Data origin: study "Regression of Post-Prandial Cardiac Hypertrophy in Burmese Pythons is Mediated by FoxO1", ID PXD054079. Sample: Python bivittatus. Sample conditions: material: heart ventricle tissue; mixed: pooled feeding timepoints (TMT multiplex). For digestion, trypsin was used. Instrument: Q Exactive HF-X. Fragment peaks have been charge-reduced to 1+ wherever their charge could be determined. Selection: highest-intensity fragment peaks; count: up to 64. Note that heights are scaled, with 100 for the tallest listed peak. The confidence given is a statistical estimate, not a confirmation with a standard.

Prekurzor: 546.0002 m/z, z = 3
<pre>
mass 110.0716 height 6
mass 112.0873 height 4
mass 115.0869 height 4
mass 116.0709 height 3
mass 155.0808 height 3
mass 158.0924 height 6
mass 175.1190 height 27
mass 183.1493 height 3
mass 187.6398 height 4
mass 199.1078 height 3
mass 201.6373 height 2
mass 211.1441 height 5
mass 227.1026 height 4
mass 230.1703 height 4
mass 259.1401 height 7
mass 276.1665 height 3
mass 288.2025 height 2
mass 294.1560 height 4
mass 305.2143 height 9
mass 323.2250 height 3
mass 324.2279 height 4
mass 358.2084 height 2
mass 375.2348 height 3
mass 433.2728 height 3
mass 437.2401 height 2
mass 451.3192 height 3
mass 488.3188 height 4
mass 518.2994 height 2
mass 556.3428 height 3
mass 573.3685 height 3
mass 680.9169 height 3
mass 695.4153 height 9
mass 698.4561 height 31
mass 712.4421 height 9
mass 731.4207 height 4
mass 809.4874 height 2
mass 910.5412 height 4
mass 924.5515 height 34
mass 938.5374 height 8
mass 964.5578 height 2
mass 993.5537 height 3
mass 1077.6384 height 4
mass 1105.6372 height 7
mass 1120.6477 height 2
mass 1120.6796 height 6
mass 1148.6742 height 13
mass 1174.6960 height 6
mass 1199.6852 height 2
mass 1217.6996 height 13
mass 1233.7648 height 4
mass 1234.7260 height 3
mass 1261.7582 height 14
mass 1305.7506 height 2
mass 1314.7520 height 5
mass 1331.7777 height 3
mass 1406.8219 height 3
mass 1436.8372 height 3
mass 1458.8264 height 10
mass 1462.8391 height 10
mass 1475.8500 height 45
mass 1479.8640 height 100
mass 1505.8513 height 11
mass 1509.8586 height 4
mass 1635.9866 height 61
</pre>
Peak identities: y1 175.1190, y2 276.1665, y3 375.2348, y4 488.3188, y6 698.4561, y8 924.5515, y11 1234.7260, b3 556.3428, b4 712.4421, b5 809.4874, b6 938.5374, b7++ 518.2994, b8 1148.6742, b9 1261.7582, b10++ 680.9169, y1-NH3 158.0924, y2-NH3 259.1401, y3-NH3 358.2084, y10-NH3 1120.6477, y11-NH3 1217.6996, b4-NH3 695.4153, a6 910.5412, a8 1120.6796, a9 1233.7648, precursor 1635.9866, int(PII) 324.2279, int(PEPI) 437.2401, immonium R-NH3 112.0873, tag ion 305.2143
Best hit: [TMTpro]-PPGRPEPIIVTR, probability 0.99
Molecular formula: C68[13C]7H127N19[15N]2O19
Mass error: -0.3 ppm
Explained intensity: 51%
Bond coverage: 10 of 11
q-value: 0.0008
Species: Python bivittatus
Order not shown by the fragments: P2-G3